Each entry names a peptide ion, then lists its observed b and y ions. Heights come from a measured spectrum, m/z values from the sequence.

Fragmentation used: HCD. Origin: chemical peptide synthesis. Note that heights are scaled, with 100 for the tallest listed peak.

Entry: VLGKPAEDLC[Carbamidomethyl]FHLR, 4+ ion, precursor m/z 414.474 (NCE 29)
175.119 8 y1
213.135 2 y3++
213.160 8 b2
286.669 2 y4++
288.203 8 y2
366.684 5 y5++
419.873 31 y10+++
423.226 8 y6++
425.262 12 y3
462.571 6 y11+++
480.740 4 y7++
481.578 6 y12+++
519.273 23 y13+++
545.261 7 y8++
572.330 16 y4
580.779 10 y9++
629.306 100 y10++
693.353 2 y11++
721.864 5 y12++
732.361 15 y5
845.445 6 y6
960.472 6 y7
1089.515 8 y8
1160.552 6 y9

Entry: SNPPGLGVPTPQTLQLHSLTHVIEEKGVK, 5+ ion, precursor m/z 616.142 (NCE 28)
147.113 10 y1
202.082 20 b2
268.160 3 y7+++
301.183 2 y8+++
303.203 7 y3
431.298 3 y4
451.271 4 y8++
519.801 3 y9++
566.293 4 b6
573.325 6 y15+++
623.315 29 b7
644.702 5 y17+++
670.383 10 y12++
689.383 13 y6
719.739 100 y19+++
722.383 24 b8
738.912 10 y13++
753.422 11 y20+++
785.773 10 y21+++
795.454 7 y14++
802.467 17 y7
859.483 8 y15++
901.535 8 y8
916.025 5 y16++
966.549 17 y17++
1030.579 5 y18++
1079.105 17 y19++
1339.758 3 y12

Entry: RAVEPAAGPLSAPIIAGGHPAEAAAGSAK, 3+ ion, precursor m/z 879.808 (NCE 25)
147.113 8 y1
218.150 7 y2
305.182 3 y3
362.203 7 y4
376.706 5 b8++
425.233 11 b9++
433.241 7 y5
436.727 4 y10++
456.257 15 b4
481.775 17 b10++
504.278 4 y6
505.257 14 y11++
525.291 13 b11++
533.767 6 y12++
560.809 6 b12++
562.278 13 y13++
575.315 5 y7
597.797 19 y14++
609.336 21 b13++
624.346 9 b6
654.339 17 y15++
665.878 13 b14++
695.383 16 b7
704.357 3 y8
722.420 11 b15++
752.405 36 b8
757.938 7 b16++
759.407 46 y17++
775.394 5 y9
786.449 2 b17++
794.926 10 y18++
814.960 2 b18++
838.442 4 y19++
872.447 100 y10
883.489 48 b19++
943.510 3 y21++
962.542 8 b10
967.534 2 b21++
1009.506 9 y11
1032.055 6 b22++
1049.574 10 b11
1066.528 12 y12
1067.574 11 b23++
1091.584 8 y25++
1103.092 7 b24++
1120.611 60 b12
1123.549 41 y13
1138.611 5 b25++
1167.122 3 b26++
1194.586 39 y14
1210.638 6 b27++
1246.156 3 b28++
1307.670 13 y15
1330.748 12 b14
1420.754 5 y16
1443.832 7 b15
1514.869 7 b16
1517.807 22 y17
1571.890 3 b17
1628.912 14 b18

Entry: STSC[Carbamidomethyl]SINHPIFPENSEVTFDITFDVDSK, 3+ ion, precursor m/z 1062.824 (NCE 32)
147.113 17 y1
189.087 28 b2
234.145 58 y2
349.172 45 y3
448.240 33 y4
563.267 39 y5
710.336 40 y6
811.383 88 y7
836.375 14 b15++
887.368 56 b8
924.467 36 y8
984.420 10 b9
1039.494 78 y9
1097.504 46 b10
1186.563 56 y10
1188.544 10 b21++
1244.573 100 b11
1287.610 77 y11
1386.679 33 y12
1470.668 17 b13